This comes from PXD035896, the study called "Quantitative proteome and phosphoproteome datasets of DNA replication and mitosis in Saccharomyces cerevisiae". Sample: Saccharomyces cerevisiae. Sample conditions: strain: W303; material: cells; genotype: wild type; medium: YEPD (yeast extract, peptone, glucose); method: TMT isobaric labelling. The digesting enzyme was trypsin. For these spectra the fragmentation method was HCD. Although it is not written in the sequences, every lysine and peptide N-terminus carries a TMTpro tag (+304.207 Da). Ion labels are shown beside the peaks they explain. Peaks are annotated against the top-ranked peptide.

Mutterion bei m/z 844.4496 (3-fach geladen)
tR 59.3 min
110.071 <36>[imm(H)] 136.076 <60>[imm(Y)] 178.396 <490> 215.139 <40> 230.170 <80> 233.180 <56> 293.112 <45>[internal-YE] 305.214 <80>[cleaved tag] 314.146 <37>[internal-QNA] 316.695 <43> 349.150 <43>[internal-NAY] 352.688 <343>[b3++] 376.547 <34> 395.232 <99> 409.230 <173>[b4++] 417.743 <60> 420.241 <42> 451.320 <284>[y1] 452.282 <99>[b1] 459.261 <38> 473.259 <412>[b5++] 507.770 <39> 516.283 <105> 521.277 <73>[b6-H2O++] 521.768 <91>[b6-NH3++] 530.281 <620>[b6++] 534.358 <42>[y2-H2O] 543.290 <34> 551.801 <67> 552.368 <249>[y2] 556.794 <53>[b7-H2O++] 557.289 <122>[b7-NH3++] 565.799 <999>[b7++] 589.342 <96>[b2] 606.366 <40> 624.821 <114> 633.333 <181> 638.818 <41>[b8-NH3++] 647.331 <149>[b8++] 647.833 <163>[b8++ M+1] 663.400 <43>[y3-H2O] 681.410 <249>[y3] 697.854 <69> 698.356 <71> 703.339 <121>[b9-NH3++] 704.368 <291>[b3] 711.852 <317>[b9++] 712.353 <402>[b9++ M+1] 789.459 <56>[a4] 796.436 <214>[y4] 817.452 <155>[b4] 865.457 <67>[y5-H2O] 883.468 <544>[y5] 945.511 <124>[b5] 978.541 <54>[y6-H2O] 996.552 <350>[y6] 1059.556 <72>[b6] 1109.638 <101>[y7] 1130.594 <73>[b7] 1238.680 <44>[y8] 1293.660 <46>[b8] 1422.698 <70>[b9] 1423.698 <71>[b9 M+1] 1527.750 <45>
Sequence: FHDLQNAYEILSDETK 99%
Theoretical neutral mass: 2530.3201 Da
Precursor error: +2.7 ppm
Intensity explained: 82%
Bonds covered: 15 of 15
Protein match: DnaJ homolog 1, mitochondrial (MDJ1, P35191)
Taxon: Saccharomyces cerevisiae
Precursor neutral mass: 2530.327 Da
Order not shown by the fragments: none